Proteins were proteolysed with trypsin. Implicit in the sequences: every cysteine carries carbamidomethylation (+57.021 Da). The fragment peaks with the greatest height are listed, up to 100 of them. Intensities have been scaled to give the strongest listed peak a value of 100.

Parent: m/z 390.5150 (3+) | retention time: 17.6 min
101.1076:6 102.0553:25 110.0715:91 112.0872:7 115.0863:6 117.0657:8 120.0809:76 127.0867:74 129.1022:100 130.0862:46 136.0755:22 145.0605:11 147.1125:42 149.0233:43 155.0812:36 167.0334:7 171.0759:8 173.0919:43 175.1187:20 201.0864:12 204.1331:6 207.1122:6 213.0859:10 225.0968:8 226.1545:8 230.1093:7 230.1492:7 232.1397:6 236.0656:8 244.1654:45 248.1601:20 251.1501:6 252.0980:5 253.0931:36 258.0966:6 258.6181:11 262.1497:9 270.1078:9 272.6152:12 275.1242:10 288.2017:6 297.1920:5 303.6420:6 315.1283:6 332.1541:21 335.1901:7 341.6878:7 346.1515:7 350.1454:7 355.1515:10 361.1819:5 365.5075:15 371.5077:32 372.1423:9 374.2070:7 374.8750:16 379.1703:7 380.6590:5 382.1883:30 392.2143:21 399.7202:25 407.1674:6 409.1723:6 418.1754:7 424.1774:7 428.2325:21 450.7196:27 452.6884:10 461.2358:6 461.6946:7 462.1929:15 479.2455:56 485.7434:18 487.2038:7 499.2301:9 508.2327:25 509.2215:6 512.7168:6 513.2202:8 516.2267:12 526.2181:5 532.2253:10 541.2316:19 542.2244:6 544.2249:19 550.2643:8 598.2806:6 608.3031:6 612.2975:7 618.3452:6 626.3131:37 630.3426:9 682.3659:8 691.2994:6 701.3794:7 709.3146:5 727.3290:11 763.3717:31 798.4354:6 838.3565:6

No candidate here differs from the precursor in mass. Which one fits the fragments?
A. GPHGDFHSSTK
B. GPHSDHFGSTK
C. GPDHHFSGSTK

Answer: C

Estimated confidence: 99%
Peak assignments: y1 147.11, y2 248.16, y3 335.19, y4 392.21, y5 479.25, y6 626.31, y7 763.37, y7^2 382.19, y8^2 450.72, y9^2 508.23, y10^3 371.51, b2 155.08, b3 270.11, b4 407.17, b5 544.22, b5^2 272.62, b6 691.30, b6^2 346.15, b8^2 418.18, b9^2 461.69, y1-H2O 129.10, y1-NH3 130.09, y2-H2O 230.15, y4-H2O 374.21, y5-H2O 461.24, y6-H2O 608.30, y9-H2O^2 499.23, b3-H2O 252.10, b5-H2O 526.22, b7-H2O^2 380.66, b8-H2O^2 409.17, b9-H2O^2 452.69, a2 127.09, a4 379.17, a5 516.23, internal-SG-CO 117.07, internal-SG 145.06, internal-PD 213.09, internal-DH-CO 225.10, internal-DH 253.09, internal-HH 275.12, internal-PDH 350.15, internal-PDHH 487.20, internal-HHFS 509.22, immonium K 101.11, immonium H 110.07, immonium F 120.08